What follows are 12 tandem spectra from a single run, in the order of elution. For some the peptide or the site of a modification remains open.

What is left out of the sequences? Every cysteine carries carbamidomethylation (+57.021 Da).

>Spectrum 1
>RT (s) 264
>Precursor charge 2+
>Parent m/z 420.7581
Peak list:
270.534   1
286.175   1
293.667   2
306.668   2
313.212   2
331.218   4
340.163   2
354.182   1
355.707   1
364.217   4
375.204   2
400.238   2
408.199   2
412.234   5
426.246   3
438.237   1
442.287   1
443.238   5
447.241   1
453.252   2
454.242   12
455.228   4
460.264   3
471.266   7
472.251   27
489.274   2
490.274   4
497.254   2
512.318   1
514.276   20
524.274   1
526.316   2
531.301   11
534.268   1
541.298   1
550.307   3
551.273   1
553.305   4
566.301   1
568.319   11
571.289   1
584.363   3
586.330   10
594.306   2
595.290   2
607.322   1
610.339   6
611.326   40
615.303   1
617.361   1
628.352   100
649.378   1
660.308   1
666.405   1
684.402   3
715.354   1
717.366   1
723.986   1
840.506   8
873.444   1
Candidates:
* LVPAERR (high, 99%)
Matched intensity: 63%
Backbone bonds with an ion: 6 of 6
Organism: Homo sapiens
Neutral mass: 839.502 Da
Fragment annotation: 331.218 -> y2; 460.264 -> y3; 531.301 -> y4; 628.352 -> y5; 364.217 -> y6^2; 666.405 -> b6; 313.212 -> y2-18; 443.238 -> y3-17; 514.276 -> y4-17; 610.339 -> y5-18; 611.326 -> y5-17; 355.707 -> y6-17^2; 649.378 -> b6-17; 840.506 -> precursor; 454.242 -> int PAER

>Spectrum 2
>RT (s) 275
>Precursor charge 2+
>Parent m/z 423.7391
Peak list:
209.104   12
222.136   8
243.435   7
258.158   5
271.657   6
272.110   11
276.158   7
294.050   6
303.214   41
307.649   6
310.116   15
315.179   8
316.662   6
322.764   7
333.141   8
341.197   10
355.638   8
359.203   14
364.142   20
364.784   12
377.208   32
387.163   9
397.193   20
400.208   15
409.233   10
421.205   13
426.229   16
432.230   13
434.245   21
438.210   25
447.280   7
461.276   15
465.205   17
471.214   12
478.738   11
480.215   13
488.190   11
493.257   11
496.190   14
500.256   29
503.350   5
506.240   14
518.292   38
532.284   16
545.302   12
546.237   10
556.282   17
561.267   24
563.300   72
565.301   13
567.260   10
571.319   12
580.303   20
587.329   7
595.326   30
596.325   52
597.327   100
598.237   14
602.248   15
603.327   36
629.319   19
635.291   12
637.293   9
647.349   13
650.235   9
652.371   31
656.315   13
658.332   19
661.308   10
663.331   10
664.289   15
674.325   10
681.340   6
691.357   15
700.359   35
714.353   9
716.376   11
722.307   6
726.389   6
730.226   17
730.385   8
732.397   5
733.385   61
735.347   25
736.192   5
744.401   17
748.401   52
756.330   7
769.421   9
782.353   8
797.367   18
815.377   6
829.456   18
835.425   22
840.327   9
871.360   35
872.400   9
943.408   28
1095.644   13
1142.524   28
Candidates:
* ISQGNISK (medium, 65%)
* other (very low, 35%)
Neutral mass: 845.464 Da
Fragment annotation: 461.276 -> y4; 518.292 -> y5; 733.385 -> y7; 500.256 -> b5; 700.359 -> b7; 222.136 -> y4-18^2; 629.319 -> y6-17; 595.326 -> b6-18

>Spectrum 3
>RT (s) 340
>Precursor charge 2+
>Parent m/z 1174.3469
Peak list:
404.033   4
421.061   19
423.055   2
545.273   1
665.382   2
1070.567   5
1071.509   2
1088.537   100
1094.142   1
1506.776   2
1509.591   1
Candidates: unknown
Neutral mass: 2346.679 Da

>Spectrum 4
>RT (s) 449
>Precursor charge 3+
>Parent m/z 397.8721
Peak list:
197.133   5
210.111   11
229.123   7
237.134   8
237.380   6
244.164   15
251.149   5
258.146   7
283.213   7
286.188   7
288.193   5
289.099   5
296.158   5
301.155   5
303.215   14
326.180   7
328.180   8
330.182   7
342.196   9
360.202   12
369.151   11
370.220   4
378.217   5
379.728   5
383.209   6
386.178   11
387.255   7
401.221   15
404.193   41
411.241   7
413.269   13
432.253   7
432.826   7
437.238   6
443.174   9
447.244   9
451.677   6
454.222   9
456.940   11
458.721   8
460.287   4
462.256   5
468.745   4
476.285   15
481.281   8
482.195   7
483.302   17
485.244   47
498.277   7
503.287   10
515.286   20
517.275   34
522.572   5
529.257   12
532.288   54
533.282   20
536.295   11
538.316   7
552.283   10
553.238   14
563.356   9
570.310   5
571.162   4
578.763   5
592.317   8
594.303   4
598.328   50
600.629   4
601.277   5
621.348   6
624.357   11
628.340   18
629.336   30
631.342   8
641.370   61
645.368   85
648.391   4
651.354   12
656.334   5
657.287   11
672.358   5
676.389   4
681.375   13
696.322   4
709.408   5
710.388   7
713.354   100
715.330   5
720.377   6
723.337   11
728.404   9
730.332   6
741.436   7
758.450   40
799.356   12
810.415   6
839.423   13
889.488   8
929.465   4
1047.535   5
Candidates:
* MNGMLLNDRK (high, 99%)
Matched intensity: 20%
Backbone bonds with an ion: 5 of 9
Neutral mass: 1190.594 Da
Fragment annotation: 303.215 -> y2; 532.288 -> y4; 645.368 -> y5; 758.450 -> y6; 379.728 -> y6^2; 889.488 -> y7; 286.188 -> y2-17; 401.221 -> y3-17; 628.340 -> y5-17; 741.436 -> y6-17

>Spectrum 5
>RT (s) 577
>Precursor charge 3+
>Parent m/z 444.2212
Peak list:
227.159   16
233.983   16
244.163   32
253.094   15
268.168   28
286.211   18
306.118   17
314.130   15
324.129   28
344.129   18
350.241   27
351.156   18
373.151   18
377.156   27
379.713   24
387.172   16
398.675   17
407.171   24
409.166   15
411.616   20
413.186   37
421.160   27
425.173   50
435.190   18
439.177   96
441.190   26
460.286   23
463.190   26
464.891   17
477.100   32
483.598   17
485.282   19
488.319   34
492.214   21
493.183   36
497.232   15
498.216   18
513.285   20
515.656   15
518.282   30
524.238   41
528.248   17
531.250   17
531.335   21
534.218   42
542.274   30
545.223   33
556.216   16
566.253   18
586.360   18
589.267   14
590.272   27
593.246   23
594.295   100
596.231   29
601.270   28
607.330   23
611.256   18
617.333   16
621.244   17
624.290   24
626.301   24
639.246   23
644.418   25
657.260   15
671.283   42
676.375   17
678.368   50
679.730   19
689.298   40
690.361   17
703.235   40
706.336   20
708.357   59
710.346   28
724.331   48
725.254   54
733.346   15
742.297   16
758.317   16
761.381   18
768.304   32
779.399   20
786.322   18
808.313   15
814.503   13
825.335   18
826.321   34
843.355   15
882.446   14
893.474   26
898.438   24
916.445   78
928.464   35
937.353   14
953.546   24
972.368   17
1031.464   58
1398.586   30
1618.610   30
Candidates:
* LWDHATMTEVK (fairly high, 90%)
Matched intensity: 15%
Backbone bonds with an ion: 5 of 10
Organism: Homo sapiens
Neutral mass: 1329.642 Da
Fragment annotation: 708.357 -> y6; 779.399 -> y7; 916.445 -> y8; 1031.464 -> y9; 724.331 -> b6; 590.272 -> y5-17; 690.361 -> y6-18; 761.381 -> y7-18; 898.438 -> y8-18; 706.336 -> b6-18; 534.218 -> b9-18^2

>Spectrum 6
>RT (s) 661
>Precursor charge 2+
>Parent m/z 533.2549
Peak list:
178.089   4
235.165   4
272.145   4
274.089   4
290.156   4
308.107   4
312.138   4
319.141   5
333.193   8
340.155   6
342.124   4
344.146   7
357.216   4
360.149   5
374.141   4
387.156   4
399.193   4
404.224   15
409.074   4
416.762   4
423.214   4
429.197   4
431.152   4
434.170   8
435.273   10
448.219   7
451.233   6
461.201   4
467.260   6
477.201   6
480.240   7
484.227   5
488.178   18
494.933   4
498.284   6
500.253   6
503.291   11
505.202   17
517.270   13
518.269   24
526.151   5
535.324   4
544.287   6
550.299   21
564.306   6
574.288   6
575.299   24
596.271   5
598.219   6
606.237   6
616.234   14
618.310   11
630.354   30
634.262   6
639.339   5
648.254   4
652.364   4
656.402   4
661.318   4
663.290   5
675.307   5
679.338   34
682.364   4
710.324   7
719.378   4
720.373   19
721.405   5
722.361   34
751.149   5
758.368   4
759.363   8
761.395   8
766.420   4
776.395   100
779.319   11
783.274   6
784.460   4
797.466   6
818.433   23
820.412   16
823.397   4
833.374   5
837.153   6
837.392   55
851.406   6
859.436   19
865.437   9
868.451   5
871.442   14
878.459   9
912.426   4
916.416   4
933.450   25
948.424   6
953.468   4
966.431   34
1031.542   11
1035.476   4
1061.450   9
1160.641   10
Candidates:
* VEDFGNAWK (high, 99%)
Matched intensity: 22%
Backbone bonds with an ion: 7 of 8
Organism: Homo sapiens
Neutral mass: 1064.495 Da
Fragment annotation: 333.193 -> y2; 404.224 -> y3; 518.269 -> y4; 575.299 -> y5; 722.361 -> y6; 837.392 -> y7; 966.431 -> y8; 344.146 -> b3; 948.424 -> y8-18; 319.141 -> int FGN; 434.170 -> int DFGN

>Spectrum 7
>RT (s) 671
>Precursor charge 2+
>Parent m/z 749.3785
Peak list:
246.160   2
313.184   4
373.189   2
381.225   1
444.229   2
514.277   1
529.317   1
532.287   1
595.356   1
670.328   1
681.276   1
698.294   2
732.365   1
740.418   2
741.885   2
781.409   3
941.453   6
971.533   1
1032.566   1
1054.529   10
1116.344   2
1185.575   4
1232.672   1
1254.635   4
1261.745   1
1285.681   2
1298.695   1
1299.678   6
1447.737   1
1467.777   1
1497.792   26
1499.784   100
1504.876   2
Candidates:
* AQIMLCGEITHPK (high, 99%)
Matched intensity: 16%
Backbone bonds with an ion: 6 of 12
Organism: Homo sapiens
Neutral mass: 1496.742 Da
Fragment annotation: 381.225 -> y3; 595.356 -> y5; 781.409 -> y7; 941.453 -> y8; 1054.529 -> y9; 1185.575 -> y10; 313.184 -> b3; 444.229 -> b4

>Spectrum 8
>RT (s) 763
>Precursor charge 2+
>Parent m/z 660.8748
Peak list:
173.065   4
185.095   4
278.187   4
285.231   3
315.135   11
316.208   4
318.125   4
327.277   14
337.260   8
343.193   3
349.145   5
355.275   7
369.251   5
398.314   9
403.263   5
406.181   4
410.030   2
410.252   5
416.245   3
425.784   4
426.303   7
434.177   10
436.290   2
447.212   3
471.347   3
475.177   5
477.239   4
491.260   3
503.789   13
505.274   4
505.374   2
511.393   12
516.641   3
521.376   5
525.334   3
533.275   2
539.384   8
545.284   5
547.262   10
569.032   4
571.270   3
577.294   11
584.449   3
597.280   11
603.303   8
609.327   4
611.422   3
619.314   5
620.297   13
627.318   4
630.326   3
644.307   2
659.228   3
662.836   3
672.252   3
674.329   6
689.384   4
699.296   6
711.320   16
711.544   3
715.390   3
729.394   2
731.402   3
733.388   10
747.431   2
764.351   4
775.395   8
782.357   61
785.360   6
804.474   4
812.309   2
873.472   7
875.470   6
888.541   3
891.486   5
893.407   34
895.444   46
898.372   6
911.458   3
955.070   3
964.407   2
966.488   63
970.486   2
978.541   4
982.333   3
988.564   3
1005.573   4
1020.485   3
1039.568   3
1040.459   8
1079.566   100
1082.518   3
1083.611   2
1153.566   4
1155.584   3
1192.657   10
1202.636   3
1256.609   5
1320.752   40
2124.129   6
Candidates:
* KIIAIANYVCR (high, 99%)
Matched intensity: 52%
Backbone bonds with an ion: 7 of 10
Organism: Homo sapiens
Neutral mass: 1319.735 Da
Fragment annotation: 597.280 -> y4; 711.320 -> y5; 782.357 -> y6; 895.444 -> y7; 966.488 -> y8; 1079.566 -> y9; 1192.657 -> y10; 355.275 -> b3; 426.303 -> b4; 539.384 -> b5; 318.125 -> y2-17; 337.260 -> b3-18; 521.376 -> b5-18; 327.277 -> a3; 398.314 -> a4; 511.393 -> a5; 1320.752 -> precursor; 369.251 -> int IAIA

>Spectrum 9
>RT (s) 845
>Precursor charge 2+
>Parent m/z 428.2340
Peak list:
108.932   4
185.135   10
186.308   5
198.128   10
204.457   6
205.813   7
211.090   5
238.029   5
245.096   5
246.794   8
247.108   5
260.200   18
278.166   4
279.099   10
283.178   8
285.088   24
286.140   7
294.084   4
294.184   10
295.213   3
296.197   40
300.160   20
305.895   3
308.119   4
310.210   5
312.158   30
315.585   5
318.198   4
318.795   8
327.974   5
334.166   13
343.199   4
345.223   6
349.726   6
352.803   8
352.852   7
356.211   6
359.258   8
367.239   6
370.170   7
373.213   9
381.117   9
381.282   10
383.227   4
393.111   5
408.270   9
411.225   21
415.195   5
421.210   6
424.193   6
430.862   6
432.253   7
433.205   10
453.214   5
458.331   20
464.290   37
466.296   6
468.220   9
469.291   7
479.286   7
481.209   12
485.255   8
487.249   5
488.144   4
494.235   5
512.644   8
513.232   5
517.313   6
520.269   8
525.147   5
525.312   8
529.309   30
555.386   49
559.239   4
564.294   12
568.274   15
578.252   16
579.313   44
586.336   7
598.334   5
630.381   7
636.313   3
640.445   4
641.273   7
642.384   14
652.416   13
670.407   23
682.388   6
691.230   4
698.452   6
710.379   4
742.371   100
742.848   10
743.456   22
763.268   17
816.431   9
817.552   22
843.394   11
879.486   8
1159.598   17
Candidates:
* LYDGLFK (fairly high, 90%)
Matched intensity: 17%
Backbone bonds with an ion: 4 of 6
Organism: Homo sapiens
Neutral mass: 854.453 Da
Fragment annotation: 294.184 -> y2; 464.290 -> y4; 579.313 -> y5; 742.371 -> y6

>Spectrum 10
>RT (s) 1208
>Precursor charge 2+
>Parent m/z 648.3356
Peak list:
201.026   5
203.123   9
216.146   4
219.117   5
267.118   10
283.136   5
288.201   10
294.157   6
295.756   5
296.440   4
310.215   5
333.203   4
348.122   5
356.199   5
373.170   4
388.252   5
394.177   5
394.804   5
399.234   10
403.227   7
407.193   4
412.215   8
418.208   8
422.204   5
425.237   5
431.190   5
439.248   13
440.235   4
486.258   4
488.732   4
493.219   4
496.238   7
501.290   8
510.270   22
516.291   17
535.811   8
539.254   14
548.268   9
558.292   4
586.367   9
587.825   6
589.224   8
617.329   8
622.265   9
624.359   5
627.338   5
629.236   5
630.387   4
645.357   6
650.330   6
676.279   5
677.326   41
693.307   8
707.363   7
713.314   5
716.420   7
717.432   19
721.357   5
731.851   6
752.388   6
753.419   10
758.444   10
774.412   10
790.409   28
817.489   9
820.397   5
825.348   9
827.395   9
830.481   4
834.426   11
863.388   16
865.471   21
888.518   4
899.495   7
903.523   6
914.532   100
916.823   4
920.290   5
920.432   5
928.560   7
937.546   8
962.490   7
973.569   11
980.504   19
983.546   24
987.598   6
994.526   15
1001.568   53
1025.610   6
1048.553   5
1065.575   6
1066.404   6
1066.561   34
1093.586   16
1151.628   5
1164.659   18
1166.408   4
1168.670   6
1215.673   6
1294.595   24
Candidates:
* MALDIEIATYR (fairly high, 90%)
Matched intensity: 10%
Backbone bonds with an ion: 5 of 10
Neutral mass: 1294.657 Da
Fragment annotation: 510.270 -> y4; 752.388 -> y6; 865.471 -> y7; 980.504 -> y8; 1093.586 -> y9; 431.190 -> b4; 422.204 -> y3-17; 962.490 -> y8-18

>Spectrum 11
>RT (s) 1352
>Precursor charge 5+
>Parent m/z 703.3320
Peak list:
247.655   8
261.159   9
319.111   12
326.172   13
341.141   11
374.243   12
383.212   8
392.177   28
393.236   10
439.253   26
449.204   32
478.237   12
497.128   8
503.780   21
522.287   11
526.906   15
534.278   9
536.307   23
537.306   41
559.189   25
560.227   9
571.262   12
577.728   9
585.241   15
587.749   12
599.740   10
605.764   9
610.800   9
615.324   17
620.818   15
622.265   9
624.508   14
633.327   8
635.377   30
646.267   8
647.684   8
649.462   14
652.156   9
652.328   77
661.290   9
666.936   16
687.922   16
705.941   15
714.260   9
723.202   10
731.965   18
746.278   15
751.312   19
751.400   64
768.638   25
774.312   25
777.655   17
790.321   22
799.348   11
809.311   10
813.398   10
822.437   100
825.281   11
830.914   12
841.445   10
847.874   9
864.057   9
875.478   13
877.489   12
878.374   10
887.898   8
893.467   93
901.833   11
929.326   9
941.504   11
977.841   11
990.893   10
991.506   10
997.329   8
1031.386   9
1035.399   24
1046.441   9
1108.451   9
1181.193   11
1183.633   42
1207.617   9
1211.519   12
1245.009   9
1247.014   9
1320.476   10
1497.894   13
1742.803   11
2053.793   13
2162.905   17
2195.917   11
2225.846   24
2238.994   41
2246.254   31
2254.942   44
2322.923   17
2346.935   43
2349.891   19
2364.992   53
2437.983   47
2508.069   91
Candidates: none found
Neutral mass: 3511.624 Da

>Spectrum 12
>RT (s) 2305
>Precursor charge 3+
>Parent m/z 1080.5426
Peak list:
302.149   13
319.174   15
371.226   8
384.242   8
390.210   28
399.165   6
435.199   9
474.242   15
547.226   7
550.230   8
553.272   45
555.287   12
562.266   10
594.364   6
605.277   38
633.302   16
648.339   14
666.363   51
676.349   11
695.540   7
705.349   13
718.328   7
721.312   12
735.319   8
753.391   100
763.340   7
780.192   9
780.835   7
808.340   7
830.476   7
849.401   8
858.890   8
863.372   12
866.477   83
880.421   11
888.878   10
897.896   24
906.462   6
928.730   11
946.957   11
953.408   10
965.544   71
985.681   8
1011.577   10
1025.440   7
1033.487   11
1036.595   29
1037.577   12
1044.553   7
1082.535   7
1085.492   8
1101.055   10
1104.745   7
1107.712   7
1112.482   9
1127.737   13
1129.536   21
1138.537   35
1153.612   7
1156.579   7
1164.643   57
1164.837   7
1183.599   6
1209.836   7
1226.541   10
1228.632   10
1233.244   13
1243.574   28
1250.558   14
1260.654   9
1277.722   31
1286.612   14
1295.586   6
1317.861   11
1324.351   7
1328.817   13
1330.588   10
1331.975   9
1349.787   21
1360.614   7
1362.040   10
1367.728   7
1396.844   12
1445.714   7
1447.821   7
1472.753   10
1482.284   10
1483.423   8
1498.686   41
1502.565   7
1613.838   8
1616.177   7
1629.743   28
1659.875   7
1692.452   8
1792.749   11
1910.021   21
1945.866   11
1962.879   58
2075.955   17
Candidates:
* MTQIM[Oxidation]FEAFNTPAMYVAIQAVLSLYASGR (low, 50%)
* MTQIMFEAFNTPAM[Oxidation]YVAIQAVLSLYASGR (low, 45%)
Organism: Homo sapiens
Neutral mass: 3238.606 Da
Fragment annotation, taking the likeliest candidate: 319.174 -> y3; 390.210 -> y4; 553.272 -> y5; 666.363 -> y6; 753.391 -> y7; 866.477 -> y8; 965.544 -> y9; 1036.595 -> y10; 1164.643 -> y11; 1277.722 -> y12; 1447.821 -> y14; 1910.021 -> y18; 474.242 -> b4; 1330.588 -> b11; 1498.686 -> b13; 1629.743 -> b14; 1792.749 -> b15; 1962.879 -> b17; 2075.955 -> b18; 302.149 -> y3-17; 648.339 -> y6-18; 1945.866 -> b17-17

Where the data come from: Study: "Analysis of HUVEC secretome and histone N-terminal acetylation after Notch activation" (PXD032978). This one is from Homo sapiens. The study asks how stimulation of Notch signalling changes the secretome and histone N-terminal acetylation of human umbilical vein endothelial cells. Cells were lentivirally transduced with a Notch intracellular domain overexpression construct or an empty-vector control. Conditioned medium (n=6) and histone-enriched fractions (n=2, analytical triplicates) were analysed by shotgun proteomics. Conditioned medium acetone-precipitated, or histones extracted by kit; DTT/iodoacetamide, trypsin digestion, C18 stage-tip desalting; nanoElute C18 gradient 2-35% acetonitrile; timsTOF Pro DDA-PASEF positive mode. Experimental condition: strain: HUVEC; method: timsTOF Pro DDA-PASEF positive mode, C18 nanoLC. The protease used was trypsin.